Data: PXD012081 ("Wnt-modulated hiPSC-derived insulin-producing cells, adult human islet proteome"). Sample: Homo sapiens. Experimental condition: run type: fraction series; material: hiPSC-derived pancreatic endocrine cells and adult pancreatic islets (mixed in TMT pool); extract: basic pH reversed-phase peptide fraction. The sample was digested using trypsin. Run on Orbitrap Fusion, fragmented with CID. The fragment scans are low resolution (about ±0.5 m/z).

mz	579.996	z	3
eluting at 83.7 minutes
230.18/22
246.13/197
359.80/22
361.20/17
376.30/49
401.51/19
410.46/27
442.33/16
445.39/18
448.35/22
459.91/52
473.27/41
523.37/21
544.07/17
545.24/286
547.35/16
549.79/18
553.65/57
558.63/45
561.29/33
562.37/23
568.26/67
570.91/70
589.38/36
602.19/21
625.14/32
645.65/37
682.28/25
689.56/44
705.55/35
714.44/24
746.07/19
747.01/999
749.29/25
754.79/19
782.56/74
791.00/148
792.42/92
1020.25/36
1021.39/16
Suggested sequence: [TMT6plex]-VIC[Carbamidomethyl]FVGDK[TMT6plex]DAR
ID confidence: 99%
PTMs: a TMT 6/10/11-plex tag on the N-terminus, carbamidomethylation on C3 and a TMT 6/10/11-plex tag on K8
Explained intensity: 52%
Bond coverage: 7 of 10
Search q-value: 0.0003
Source protein: SWI/SNF-related matrix-associated actin-dependent regulator of chromatin subfamily A member 1 (SMARCA1, P28370)
Protein's organism: Homo sapiens
Observed mass: 1736.966 Da
Marked peaks: 246.13 [y_2] | 359.80 [y_4++] | 705.55 [y_10++] | 602.19 [b_3] | 749.29 [b_4] | 1020.25 [b_7] | 689.56 [b_8++] | 747.01 [b_9++] | 782.56 [b_10++] | 1021.39 [b_7 M+1]